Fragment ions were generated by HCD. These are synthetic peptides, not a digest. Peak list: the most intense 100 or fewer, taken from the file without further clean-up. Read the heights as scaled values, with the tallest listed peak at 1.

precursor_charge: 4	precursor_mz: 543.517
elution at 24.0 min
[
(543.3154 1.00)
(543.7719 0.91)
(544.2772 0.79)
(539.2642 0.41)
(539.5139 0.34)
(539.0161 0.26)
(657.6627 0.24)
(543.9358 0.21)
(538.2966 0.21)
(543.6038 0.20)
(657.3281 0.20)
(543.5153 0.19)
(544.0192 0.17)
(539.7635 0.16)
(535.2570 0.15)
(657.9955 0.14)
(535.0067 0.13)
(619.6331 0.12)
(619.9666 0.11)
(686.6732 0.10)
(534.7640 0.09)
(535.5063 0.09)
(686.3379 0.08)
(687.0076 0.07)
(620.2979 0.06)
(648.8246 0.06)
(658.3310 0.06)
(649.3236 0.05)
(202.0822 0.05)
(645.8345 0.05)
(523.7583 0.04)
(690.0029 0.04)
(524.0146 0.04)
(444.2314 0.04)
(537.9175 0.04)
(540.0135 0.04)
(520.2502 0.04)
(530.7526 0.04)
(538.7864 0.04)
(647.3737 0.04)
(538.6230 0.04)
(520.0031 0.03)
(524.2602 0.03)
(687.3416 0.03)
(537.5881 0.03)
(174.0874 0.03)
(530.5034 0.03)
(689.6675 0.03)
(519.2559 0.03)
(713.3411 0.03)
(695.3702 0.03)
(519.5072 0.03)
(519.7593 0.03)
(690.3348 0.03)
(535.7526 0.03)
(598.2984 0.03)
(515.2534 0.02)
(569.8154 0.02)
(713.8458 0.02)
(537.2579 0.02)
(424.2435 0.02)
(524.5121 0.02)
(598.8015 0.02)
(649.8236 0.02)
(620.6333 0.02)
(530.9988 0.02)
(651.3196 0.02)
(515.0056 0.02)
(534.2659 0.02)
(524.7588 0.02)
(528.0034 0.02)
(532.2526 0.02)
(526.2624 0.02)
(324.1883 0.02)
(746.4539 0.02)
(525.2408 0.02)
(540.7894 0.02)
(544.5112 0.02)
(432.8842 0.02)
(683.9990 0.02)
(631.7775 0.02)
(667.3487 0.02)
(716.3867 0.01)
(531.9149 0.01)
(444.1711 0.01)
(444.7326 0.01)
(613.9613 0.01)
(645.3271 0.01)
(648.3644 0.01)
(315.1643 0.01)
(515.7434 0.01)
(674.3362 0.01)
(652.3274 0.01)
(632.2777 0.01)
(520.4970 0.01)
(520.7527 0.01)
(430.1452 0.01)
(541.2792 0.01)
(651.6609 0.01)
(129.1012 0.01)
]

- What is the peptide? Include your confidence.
  NSIDKSTETDNGYVSLDGKK
Confidence: secure, 99%
Close rivals: none close

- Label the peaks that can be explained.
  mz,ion
647.3737,y6
324.1883,y6^2+
746.4539,y7
540.7894,y10^2+
598.2984,y11^2+
648.8246,y12^2+
432.8842,y12^3+
713.3411,y13^2+
619.6331,y17^3+
657.3281,y18^3+
686.3379,y19^3+
515.0056,y19^4+
202.0822,b2
315.1643,b3
645.3271,b6
631.7775,b12^2+
129.1012,y1-H2O
174.0874,a2
539.0161,prec-H2O^4+
539.2642,prec-NH3^4+
543.5153,prec^4+
515.2534,y19^4+ isotope
539.5139,prec-NH3^4+ isotope
539.7635,prec-NH3^4+ 2nd isotope
540.0135,prec-NH3^4+ 3rd isotope
598.8015,y11^2+ isotope
619.9666,y17^3+ isotope
620.2979,y17^3+ 2nd isotope
620.6333,y17^3+ 3rd isotope
632.2777,b12^2+ isotope
649.3236,y12^2+ isotope
649.8236,y12^2+ 2nd isotope
657.6627,y18^3+ isotope
657.9955,y18^3+ 2nd isotope
658.3310,y18^3+ 3rd isotope
686.6732,y19^3+ isotope
687.0076,y19^3+ 2nd isotope
687.3416,y19^3+ 3rd isotope
713.8458,y13^2+ isotope